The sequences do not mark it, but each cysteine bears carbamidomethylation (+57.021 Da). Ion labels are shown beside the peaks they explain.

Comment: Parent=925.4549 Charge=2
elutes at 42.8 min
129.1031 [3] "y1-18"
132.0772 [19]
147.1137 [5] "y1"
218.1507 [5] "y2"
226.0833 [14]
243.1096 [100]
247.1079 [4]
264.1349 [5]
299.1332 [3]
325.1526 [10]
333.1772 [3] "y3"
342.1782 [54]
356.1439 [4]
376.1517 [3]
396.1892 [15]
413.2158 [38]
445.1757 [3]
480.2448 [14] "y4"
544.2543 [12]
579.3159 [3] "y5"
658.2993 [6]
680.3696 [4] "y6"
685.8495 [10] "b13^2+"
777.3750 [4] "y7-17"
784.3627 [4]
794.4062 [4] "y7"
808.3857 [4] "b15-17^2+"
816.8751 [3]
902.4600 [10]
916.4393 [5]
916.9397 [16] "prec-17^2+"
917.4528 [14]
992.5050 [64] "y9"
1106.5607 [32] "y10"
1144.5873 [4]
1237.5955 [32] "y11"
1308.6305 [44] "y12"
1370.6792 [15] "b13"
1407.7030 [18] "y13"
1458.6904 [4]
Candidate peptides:
#1 AKN[Deamidated]QVAMNPTNTVFDAK 0.55
#2 AKNQ[Deamidated]VAMNPTNTVFDAK 0.35
Neutral mass: 1848.895 Da

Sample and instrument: Sample species: Homo sapiens. Frag. method: HCD.